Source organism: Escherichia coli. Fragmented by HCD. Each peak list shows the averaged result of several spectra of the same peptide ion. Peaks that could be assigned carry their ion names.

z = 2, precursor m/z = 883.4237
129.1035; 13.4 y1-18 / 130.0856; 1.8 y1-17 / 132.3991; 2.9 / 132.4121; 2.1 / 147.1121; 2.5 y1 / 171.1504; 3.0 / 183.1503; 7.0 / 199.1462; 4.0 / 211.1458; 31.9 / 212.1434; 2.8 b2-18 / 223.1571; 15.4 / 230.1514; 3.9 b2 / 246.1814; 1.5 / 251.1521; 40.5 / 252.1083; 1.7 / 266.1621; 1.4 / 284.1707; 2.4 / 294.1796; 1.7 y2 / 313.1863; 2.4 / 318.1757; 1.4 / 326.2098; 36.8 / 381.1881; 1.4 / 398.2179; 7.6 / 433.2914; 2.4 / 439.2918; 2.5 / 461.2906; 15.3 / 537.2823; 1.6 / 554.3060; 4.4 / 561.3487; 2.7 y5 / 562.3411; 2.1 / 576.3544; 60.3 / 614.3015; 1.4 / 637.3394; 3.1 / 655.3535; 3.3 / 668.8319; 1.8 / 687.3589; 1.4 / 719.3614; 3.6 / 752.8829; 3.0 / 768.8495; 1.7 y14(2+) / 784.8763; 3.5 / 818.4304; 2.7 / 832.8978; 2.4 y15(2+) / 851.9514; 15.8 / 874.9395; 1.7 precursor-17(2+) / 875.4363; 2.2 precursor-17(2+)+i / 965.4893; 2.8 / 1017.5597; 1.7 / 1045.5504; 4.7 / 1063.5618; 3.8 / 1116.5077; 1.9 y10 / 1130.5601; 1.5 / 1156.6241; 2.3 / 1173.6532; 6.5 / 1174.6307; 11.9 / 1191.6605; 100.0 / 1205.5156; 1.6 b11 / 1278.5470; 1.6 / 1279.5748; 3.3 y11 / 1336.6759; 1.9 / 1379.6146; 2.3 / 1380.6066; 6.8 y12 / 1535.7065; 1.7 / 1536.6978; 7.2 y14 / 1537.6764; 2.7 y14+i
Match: TKGVTYCPHCDGPLFK (very likely)
Elemental formula: C79H120N20O22S2; Share of listed intensity explained: 12%; Backbone bonds with an ion: 8 of 15; Organism: Escherichia coli; Order not shown by the fragments: G3-V4, C7-D11, G12-L14